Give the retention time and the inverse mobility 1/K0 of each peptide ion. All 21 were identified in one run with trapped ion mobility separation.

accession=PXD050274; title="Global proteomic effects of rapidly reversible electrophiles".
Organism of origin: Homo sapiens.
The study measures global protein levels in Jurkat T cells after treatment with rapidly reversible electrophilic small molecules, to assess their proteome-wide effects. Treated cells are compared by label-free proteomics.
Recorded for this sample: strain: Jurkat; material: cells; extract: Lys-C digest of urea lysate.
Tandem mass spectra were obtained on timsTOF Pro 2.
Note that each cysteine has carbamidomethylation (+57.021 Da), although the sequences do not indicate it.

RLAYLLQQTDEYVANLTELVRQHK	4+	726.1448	46.8	0.915
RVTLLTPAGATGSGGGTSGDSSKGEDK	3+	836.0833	22.8	1.085
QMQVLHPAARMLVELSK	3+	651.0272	34.1	0.908
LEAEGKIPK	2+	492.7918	18.5	0.838
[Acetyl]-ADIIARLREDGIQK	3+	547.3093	39.5	0.791
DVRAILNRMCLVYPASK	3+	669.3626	39.7	0.860
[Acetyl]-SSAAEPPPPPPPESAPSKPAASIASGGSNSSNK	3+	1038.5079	25.9	1.072
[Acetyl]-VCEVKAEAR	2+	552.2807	25.8	0.871
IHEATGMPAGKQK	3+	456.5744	13.8	0.769
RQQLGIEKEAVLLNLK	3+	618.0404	32.6	0.896
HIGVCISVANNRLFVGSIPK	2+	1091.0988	35.8	1.256
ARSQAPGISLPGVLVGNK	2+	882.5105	35.1	1.095
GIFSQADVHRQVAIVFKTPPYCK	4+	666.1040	34.9	0.880
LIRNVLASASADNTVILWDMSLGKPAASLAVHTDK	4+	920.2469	43.2	1.102
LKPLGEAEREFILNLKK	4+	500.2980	34.6	0.773
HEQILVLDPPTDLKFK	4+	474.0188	36.2	0.793
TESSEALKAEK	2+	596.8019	14.5	0.873
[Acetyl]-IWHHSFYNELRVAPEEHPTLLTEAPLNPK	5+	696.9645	40.3	0.965
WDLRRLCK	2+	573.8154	26.4	0.890
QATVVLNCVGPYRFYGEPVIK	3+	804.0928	38.3	0.951
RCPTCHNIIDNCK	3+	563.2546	16.7	0.825